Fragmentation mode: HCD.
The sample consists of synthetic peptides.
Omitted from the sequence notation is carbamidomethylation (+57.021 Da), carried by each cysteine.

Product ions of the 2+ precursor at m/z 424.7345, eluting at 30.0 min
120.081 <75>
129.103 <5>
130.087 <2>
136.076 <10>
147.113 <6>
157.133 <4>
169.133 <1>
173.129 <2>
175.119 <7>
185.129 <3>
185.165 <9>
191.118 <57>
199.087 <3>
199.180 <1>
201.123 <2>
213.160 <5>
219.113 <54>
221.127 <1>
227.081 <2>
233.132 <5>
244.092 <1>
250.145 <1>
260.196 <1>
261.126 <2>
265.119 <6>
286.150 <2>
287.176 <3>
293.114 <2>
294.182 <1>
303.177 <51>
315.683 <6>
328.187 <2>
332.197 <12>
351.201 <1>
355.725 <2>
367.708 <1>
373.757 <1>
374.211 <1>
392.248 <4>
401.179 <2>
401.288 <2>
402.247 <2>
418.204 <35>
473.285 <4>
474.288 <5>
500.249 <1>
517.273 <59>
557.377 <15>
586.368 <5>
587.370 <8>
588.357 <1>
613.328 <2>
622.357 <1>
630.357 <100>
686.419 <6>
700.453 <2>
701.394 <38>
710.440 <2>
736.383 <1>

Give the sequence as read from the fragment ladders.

The precursor at m/z 424.7345, charge 2+, has a neutral mass of 847.454 Da.

In the y series, reading runs from the C-terminus and begins at water plus a proton (19.018):
y1 175.119: +156.101 = R
y2 303.177: +128.058 = Q
y3 418.204: +115.027 = D
y4 517.273: +99.069 = V
y5 630.357: +113.084 = L/I
y6 701.394: +71.037 = A
From the last y ion to the intact peptide (MH+): 147.07 = F

b-ion ladder, read starting at the N-terminus, from a single proton (1.007):
b2 219.113: +218.106 = a mass that would fit A + F
b3 332.197: +113.084 = L/I

Matched to FALVDQR, 847.455 Da calc. These steps cannot tell L from I.

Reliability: 99%
Assigned peaks:
| m/z | ion |
|---|---|
| 175.119 | y(1) |
| 303.177 | y(2) |
| 418.204 | y(3) |
| 517.273 | y(4) |
| 630.357 | y(5) |
| 315.683 | y(5) 2+ |
| 701.394 | y(6) |
| 351.201 | y(6) 2+ |
| 219.113 | b(2) |
| 332.197 | b(3) |
| 286.150 | y(2)-NH3 |
| 401.179 | y(3)-NH3 |
| 500.249 | y(4)-NH3 |
| 613.328 | y(5)-NH3 |
| 191.118 | a(2) |
| 157.133 | internal AL-CO |
| 185.129 | internal AL |
| 185.165 | internal LV-CO |
| 213.160 | internal LV |
| 244.092 | internal DQ |
| 328.187 | internal LVD |
| 120.081 | Imm-F |